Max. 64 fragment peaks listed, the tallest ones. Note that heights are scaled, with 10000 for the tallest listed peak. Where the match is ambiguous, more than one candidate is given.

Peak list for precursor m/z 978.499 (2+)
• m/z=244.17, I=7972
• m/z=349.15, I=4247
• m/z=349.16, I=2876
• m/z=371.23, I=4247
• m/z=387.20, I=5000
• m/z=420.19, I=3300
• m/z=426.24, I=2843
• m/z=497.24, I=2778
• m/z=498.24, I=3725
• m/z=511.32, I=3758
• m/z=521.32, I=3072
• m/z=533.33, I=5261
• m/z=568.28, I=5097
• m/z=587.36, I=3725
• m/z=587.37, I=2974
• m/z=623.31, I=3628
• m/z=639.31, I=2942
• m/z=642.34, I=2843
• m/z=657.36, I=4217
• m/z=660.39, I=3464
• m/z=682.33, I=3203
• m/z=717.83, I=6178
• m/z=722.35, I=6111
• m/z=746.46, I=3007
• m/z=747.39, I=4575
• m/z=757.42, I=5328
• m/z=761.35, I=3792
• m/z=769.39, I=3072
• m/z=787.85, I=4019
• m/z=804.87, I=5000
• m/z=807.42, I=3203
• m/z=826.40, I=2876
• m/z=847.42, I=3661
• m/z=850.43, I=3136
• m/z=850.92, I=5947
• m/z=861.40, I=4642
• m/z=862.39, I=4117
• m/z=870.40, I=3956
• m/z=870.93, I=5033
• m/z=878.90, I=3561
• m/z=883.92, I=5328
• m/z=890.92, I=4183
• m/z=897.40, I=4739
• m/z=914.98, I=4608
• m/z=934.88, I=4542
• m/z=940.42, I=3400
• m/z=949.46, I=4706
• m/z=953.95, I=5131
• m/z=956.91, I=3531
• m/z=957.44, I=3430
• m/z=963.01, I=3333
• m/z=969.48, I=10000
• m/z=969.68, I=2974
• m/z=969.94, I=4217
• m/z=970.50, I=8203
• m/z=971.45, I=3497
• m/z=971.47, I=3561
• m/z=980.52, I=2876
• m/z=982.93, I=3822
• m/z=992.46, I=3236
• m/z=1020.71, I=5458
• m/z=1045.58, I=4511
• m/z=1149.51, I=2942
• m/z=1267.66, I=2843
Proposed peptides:
1) EKPALYYSMQGTPVFPK, 60%
2) other, 40%
Peak annotations:
- precursor-18^2+, 969.48
- y_2, 244.17
- y_5, 587.36
- b_5-18, 521.32
- b_4, 426.24

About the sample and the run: Sample: Candidatus Lokiarchaeum ossiferum. Mild formaldehyde crosslinking, detergent lysis, anti-Lokiactin or IgG magnetic-bead IP; on-bead LysC/trypsin digestion, C18 StageTips; nanoLC (Aurora C18, 60 min gradient) on timsTOF HT in DDA-PASEF mode; FragPipe label-free quantification. The sample: material: formaldehyde-crosslinked cell lysate; treatment: anti-Lokiactin antibody pull-down; extract: immunoprecipitation, on-bead digest. The proteins were cleaved with trypsin. Acquisition was done on timsTOF HT.